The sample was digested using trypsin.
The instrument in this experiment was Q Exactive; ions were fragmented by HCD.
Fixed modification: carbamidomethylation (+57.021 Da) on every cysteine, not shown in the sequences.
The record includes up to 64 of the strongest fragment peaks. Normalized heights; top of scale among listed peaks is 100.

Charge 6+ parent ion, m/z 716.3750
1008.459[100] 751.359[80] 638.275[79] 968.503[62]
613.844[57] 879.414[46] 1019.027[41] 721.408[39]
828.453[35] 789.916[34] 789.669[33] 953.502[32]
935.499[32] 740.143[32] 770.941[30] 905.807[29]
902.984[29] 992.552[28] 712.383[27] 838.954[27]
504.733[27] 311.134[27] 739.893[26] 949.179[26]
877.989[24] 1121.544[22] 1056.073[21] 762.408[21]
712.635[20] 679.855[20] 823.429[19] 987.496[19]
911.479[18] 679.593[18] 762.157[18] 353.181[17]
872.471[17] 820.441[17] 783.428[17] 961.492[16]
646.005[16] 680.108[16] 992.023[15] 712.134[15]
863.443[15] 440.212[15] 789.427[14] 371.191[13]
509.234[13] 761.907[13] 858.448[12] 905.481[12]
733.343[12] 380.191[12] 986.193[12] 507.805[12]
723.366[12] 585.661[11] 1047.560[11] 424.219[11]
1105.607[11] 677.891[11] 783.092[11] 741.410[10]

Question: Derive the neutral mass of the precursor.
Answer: 4292.206 Da; that is (m/z − 1.00728) times 6.

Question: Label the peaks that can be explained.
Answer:
507.805  y(9)++
613.844  y(11)++
677.891  y(12)++
721.408  y(13)++
770.941  y(14)++
828.453  y(15)++
877.989  y(16)++
585.661  y(16)+++
935.499  y(17)++
1056.073  y(19)++
1105.607  y(20)++
783.092  y(21)+++
911.479  y(24)+++
949.179  y(25)+++
380.191  b(3)
509.234  b(4)
638.275  b(5)
751.359  b(6)
879.414  b(7)
440.212  b(7)++
1008.459  b(8)
504.733  b(8)++
1121.544  b(9)
1047.560  y(19)-NH3++
733.343  b(6)-H2O
723.366  a(6)
353.181  int EIQ-H2O
371.191  int EIQ
783.428  y(21)+++ iso1

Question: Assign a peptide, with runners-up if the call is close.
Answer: {"LHEEEIQELQAQIQEQHVQIDVDVSKPDLTAALRDVR": 0.99}

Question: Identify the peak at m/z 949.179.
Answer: m/z 949.179 is labelled y(25)+++, which refers to the last 25 residues (IQEQHVQIDVDVSKPDLTAALRDVR), charge 3+.

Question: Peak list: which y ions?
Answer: y9, y11, y12, y13, y14, y15, y16, y17, y19, y20, y21, y24 and y25.